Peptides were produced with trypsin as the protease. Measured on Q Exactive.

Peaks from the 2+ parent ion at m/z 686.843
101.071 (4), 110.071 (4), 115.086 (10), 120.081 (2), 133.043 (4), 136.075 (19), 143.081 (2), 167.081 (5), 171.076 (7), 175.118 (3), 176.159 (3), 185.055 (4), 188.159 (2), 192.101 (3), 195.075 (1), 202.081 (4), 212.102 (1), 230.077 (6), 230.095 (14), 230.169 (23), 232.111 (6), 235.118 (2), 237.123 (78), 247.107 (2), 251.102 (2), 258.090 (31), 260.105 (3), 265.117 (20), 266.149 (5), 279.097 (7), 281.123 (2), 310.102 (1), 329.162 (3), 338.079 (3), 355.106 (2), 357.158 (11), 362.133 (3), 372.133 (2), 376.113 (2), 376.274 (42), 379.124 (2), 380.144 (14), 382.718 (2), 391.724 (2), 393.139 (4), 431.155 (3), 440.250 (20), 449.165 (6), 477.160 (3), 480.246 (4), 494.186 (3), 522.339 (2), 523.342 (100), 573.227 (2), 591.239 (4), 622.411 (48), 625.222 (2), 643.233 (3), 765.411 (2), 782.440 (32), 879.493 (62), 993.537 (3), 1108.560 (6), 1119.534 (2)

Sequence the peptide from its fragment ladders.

The uncharged mass of the precursor at m/z 686.843 (2+) is 1371.671 Da.

Beginning at water plus a proton (19.018), read the y ions from the C-terminus:
y1 376.274: +357.256 = K(+229.16)
y2 523.342: +147.068 = F
y3 622.411: +99.069 = V
y4 782.440: +160.029 = C(+57.02)
y5 879.493: +97.053 = P
y6 993.537: +114.044 = N
y7 1108.560: +115.023 = D
Intact peptide (MH+) less the final y ion: 264.12 = a gap consistent with T + Y

From a start of one proton (1.007), the b ions read from the N-terminal end:
b2 265.117: +264.110 = a gap consistent with T + Y
b3 380.144: +115.027 = D
b4 494.186: +114.042 = N
b5 591.239: +97.053 = P

Sequence with mass gaps: [gap 264.110]DNPC[Carbamidomethyl]VFK[TMT6plex].

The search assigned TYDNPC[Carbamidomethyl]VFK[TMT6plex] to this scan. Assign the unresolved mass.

Gap 264.110 -> TY (264.111)
The whole peptide comes to 1371.670 Da, against 1371.671 measured.

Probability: 99%
Peak labels: 523.342 -> y2, 237.123 -> a2, 879.493 -> y5, 622.411 -> y3, 376.274 -> y1, 782.440 -> y4, 258.090 -> int PC[Carbamidomethyl], 230.169 -> intact tag, 440.250 -> y5²⁺, 265.117 -> b2, 136.075 -> imm. Y, 380.144 -> b3, 230.095 -> int PC[Carbamidomethyl]-CO, 357.158 -> int PC[Carbamidomethyl]V, 279.097 -> int YD, 232.111 -> int C[Carbamidomethyl]V-CO, 230.077 -> int DN, 1108.560 -> y7, 591.239 -> b5, 133.043 -> imm. C(cam), 202.081 -> int DN-CO, 393.139 -> int YDN, 362.133 -> b3-H2O, 993.537 -> y6, 477.160 -> b4-NH3, 494.186 -> b4, 260.105 -> int C[Carbamidomethyl]V, 391.724 -> y4²⁺, 765.411 -> y4-NH3, 372.133 -> int NPC[Carbamidomethyl], 120.081 -> imm. F, 247.107 -> b2-H2O, 251.102 -> int YD-CO, 573.227 -> b5-H2O, 212.102 -> int NP